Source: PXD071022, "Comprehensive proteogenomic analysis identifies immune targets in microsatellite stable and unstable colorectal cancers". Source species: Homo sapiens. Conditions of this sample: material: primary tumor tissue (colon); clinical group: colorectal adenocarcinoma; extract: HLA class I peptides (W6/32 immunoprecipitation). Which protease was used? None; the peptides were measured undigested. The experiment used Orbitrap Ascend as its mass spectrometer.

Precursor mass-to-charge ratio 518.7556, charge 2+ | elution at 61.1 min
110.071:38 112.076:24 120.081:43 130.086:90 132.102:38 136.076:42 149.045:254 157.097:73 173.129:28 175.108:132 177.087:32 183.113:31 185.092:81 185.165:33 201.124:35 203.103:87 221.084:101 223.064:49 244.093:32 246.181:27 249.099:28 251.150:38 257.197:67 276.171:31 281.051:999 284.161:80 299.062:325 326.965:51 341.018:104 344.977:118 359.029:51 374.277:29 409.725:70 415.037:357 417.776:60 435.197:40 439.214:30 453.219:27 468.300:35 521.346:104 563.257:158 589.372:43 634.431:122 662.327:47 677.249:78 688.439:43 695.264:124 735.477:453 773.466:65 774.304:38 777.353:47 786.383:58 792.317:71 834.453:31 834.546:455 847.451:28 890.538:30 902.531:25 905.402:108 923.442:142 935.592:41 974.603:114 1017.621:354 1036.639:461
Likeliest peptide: [-17.0265]-QHSVQVDQL
Conf.: 70%
Other contenders: anything else (prob. 30%)
Precursor neutral mass: 1035.497 Da
Annotated peaks:
110.071 38 imm. H
112.076 24 unknown
120.081 43 unknown
130.086 90 unknown
132.102 38 y1
136.076 42 unknown
149.045 254 unknown
157.097 73 unknown
173.129 28 unknown
175.108 132 unknown
177.087 32 unknown
183.113 31 unknown
185.092 81 unknown
185.165 33 unknown
201.124 35 unknown
203.103 87 unknown
221.084 101 unknown
223.064 49 unknown
244.093 32 unknown
246.181 27 unknown
249.099 28 b2
251.150 38 unknown
257.197 67 unknown
276.171 31 unknown
281.051 999 unknown
284.161 80 unknown
299.062 325 unknown
326.965 51 unknown
341.018 104 unknown
344.977 118 unknown
359.029 51 unknown
374.277 29 unknown
409.725 70 unknown
415.037 357 unknown
417.776 60 unknown
435.197 40 b4
439.214 30 unknown
453.219 27 unknown
468.300 35 unknown
521.346 104 unknown
563.257 158 b5
589.372 43 unknown
634.431 122 unknown
662.327 47 b6
677.249 78 unknown
688.439 43 unknown
695.264 124 unknown
735.477 453 unknown
773.466 65 unknown
774.304 38 unknown
777.353 47 b7
786.383 58 unknown
792.317 71 unknown
834.453 31 unknown
834.546 455 unknown
847.451 28 unknown
890.538 30 unknown
902.531 25 unknown
905.402 108 b8
923.442 142 unknown
935.592 41 unknown
974.603 114 unknown
1017.621 354 unknown
1036.639 461 unknown
Probably mixed in: TTVTLFKVK (2+, m/z 518.82): b2 203.103, y2 246.181, y3 374.277, y4 521.346, y5 634.431, y6 735.477, y7 834.546, b8 890.538, y8 935.592